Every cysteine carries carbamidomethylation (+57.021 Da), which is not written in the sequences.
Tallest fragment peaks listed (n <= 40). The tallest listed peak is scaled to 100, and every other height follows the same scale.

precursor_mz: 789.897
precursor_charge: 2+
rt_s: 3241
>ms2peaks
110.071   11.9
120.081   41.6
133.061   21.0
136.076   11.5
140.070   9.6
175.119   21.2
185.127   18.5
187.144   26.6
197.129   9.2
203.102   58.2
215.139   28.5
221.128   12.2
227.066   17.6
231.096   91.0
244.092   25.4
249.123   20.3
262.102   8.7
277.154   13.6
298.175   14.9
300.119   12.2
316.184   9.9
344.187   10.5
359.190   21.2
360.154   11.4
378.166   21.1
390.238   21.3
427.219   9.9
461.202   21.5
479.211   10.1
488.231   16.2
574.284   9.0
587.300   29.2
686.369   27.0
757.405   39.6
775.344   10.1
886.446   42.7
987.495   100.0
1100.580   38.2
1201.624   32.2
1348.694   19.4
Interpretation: TEFTLTEAVVESSR[Label:13C(6)15N(4)]
ID confidence: 99%
Alternative assignments: n/a
Chemical formula: C61[13C]6H109N13[15N]4O26
Monoisotopic mass: 1577.7812 Da
Share of listed intensity explained: 79%
Bond coverage: 11 of 13
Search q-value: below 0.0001
Protein match: Telomeric repeat-binding factor 2 (TERF2, Q15554)
Location: 183-196
Protein's organism: Homo sapiens
Explained peaks: 120.081 is imm(F), 185.127 is y(1), 187.144 is int TL-CO, 197.129 is int TL-H2O, 203.102 is a(2), 215.139 is int TL, 221.128 is int FT-CO, 231.096 is b(2), 249.123 is int FT, 298.175 is int TLT-H2O, 316.184 is int TLT, 359.190 is y(3), 360.154 is b(3)-H2O, 378.166 is b(3), 461.202 is b(4)-H2O, 479.211 is b(4), 488.231 is y(4), 574.284 is b(5)-H2O, 587.300 is y(5), 686.369 is y(6), 757.405 is y(7), 886.446 is y(8), 987.495 is y(9), 1100.580 is y(10), 1201.624 is y(11), 1348.694 is y(12)

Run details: Derived from Homo sapiens. The sample: strain: HEK293T; material: nuclear extract pull-down; extract: mononucleosome pull-down, in-gel digest; bait: H2AK119ub1 mononucleosome and unmodified H2A mononucleosome mixed. Peptides were generated by digestion with trypsin. For these measurements the instrument was Q Exactive and fragmentation was done by HCD.